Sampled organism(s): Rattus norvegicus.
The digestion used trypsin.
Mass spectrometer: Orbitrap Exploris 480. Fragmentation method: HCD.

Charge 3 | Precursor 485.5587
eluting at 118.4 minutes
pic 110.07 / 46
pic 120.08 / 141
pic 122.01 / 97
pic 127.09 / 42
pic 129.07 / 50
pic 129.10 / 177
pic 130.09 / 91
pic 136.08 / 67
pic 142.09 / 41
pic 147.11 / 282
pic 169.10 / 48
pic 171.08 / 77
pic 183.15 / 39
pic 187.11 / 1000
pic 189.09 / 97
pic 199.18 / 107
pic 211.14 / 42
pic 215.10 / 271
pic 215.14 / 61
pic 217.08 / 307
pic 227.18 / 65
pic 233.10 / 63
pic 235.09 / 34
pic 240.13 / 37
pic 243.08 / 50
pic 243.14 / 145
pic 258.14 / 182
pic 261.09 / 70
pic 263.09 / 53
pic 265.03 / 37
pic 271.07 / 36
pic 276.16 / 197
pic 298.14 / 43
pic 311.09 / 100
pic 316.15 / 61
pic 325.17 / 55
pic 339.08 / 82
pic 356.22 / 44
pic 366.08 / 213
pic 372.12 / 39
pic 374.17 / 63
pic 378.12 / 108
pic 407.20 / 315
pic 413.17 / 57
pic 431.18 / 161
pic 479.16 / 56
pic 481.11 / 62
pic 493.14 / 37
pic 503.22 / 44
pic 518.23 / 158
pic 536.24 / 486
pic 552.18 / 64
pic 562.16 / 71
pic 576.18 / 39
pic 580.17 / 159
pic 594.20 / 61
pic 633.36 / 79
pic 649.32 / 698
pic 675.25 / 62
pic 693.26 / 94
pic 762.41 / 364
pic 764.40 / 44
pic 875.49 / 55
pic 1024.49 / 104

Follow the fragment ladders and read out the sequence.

Precursor neutral mass is 1453.654 Da (m/z 485.5587, charge state 3+).

Starting from water plus a proton (19.018), the y series reads from the C-terminus:
y1 147.11: +128.09 = K
y2 276.16: +129.05 = E
y3 407.20: +131.04 = M
y4 536.24: +129.04 = E
y5 649.32: +113.08 = L/I
y6 762.41: +113.09 = L/I
y7 875.49: +113.08 = L/I
y8 1024.49: +149.00 = C(+45.99)
From: last y ion; to: whole peptide (MH+); difference: 430.17 = a gap that this step does not resolve

Beginning at a proton (1.007), read the b ions from the N-terminus:
b2 215.10: +214.09 = possibly D + V (order not shown)
b3 316.15: +101.05 = T
b4 431.18: +115.03 = D
b5 580.17: +148.99 = C(+45.99)
b6 693.26: +113.09 = L/I

Putting the steps together: <214.09>TDC[Methylthio]LLLEMEK. This is not a full sequence. Mass does not tell L from I, so L stands for either.

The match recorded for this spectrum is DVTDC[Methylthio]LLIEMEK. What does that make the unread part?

DV accounts for the 214.09 gap (calc. 214.095).
Whole peptide: calculated 1453.650 Da, measured 1453.654.

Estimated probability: 99%
Peak assignments:
129.10,y_1-18
130.09,y_1-17
147.11,y_1
187.11,a_2
189.09,int. TD-28
199.18,int. LL-28
215.10,b_2
215.14,int. IE-28
217.08,int. TD
227.18,int. LL
233.10,int. EM-28
243.08,int. EM-18
243.14,int. IE
258.14,y_2-18
261.09,int. EM
263.09,int. C[Methylthio]L
265.03,int. DC[Methylthio]
276.16,y_2
298.14,b_3-18
316.15,b_3
325.17,y_5(2+)
356.22,int. LIE
366.08,int. TDC[Methylthio]
374.17,int. IEM
378.12,int. DC[Methylthio]L
407.20,y_3
413.17,b_4-18
431.18,b_4
479.16,int. TDC[Methylthio]L
503.22,int. IEME
518.23,y_4-18
536.24,y_4
552.18,a_5
562.16,b_5-18
580.17,b_5
649.32,y_5
675.25,b_6-18
693.26,b_6
762.41,y_6
875.49,y_7
1024.49,y_8